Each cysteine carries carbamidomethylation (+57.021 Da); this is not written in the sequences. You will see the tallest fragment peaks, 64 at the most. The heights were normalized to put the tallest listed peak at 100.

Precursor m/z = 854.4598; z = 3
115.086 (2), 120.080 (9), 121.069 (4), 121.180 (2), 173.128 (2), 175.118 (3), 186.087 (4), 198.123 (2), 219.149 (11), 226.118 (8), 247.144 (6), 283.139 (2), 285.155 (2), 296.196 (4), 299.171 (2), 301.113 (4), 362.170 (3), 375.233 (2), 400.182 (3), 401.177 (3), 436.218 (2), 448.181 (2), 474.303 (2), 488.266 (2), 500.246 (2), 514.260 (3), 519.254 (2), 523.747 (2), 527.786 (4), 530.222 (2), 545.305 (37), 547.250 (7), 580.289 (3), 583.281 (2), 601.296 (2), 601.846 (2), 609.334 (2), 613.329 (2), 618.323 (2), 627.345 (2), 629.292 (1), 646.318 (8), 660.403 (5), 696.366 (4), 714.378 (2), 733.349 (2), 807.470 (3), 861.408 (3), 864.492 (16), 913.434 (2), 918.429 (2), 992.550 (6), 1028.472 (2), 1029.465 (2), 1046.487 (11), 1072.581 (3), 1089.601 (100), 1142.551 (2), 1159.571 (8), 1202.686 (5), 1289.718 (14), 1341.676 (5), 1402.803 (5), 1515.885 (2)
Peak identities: 175.118: y1+, 375.233: y2+, 474.303: y3+, 660.403: y5+, 807.470: y6+, 864.492: y7+, 992.550: y8+, 1089.601: y9+, 545.305: y9++, 1202.686: y10+, 601.846: y10++, 1289.718: y11+, 1402.803: y12+, 1515.885: y13+, 247.144: b2+, 362.170: b3+, 547.250: b5+, 646.318: b6+, 733.349: b7+, 861.408: b8+, 918.429: b9+, 1046.487: b10+, 1159.571: b11+, 488.266: y8-NH3++, 1072.581: y9-NH3+, 401.177: b4-H2O+, 530.222: b5-NH3+, 629.292: b6-NH3+, 1028.472: b10-H2O+, 1029.465: b10-NH3+, 1142.551: b11-NH3+, 1341.676: b13-H2O+, 219.149: a2+, 519.254: a5+, 618.323: a6+, 186.087: internal GQ, 198.123: internal PQ-CO, 226.118: internal PQ, 283.139: internal PQG, 285.155: internal GQV, 299.171: internal GQL, 301.113: internal DGQ, 400.182: internal DGQV, 448.181: internal FDGQ, 120.080: F immonium
Rank 1: VFDGQVSQGQLLSIPQGFSVVK[Lactyl]R
Confidence in the match: 0.75
Other candidates: something unlisted (0.25)

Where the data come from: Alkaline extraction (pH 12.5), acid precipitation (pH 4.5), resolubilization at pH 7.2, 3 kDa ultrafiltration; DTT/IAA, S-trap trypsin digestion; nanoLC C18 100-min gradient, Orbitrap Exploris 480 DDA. The digestion used trypsin. Spectra were acquired by HCD fragmentation; the instrument was Orbitrap Exploris 480.